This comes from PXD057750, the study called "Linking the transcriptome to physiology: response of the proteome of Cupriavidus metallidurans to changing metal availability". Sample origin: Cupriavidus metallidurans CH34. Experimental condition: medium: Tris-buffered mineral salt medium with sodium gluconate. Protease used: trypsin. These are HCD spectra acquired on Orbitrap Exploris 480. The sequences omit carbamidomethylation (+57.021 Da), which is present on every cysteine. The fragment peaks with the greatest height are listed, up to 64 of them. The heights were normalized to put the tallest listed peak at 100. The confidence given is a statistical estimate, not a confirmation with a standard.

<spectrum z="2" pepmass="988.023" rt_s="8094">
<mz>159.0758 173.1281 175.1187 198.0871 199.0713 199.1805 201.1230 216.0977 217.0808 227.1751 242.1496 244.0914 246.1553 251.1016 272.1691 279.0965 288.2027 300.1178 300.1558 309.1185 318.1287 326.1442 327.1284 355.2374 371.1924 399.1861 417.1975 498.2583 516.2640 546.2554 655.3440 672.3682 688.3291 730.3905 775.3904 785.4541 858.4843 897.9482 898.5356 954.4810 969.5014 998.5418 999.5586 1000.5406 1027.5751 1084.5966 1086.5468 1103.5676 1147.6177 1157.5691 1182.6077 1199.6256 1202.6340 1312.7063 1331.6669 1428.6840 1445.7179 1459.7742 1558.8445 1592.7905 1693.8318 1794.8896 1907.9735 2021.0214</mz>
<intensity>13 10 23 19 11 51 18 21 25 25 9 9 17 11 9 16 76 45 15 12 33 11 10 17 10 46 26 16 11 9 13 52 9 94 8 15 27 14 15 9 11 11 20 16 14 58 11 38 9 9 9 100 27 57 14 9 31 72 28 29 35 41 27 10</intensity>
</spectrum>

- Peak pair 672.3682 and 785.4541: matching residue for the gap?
  The distance between the peaks is 113.0859, which fits the residue mass of leucine or isoleucine (L/I), 113.0841.

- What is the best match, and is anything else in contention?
  SETVVFLN[Deamidated]GELLPLSEAR - 99%

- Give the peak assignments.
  {"TV-CO internal": 173.1281, "y1+": 175.1187, "b2-H2O+": 199.0713, "LL-CO internal": 199.1805, "TV internal": 201.1230, "b2+": 217.0808, "LL internal": 227.1751, "y2+": 246.1553, "b3-H2O+": 300.1178, "GEL internal": 300.1558, "b3+": 318.1287, "b4-H2O+": 399.1861, "b4+": 417.1975, "b5-H2O+": 498.2583, "b5+": 516.2640, "y6-NH3+": 655.3440, "y6+": 672.3682, "y13++": 730.3905, "y7+": 785.4541, "y8+": 898.5356, "y9+": 1027.5751, "y10+": 1084.5966, "y11-NH3+": 1182.6077, "y11+": 1199.6256, "y12+": 1312.7063, "y13+": 1459.7742, "y14+": 1558.8445}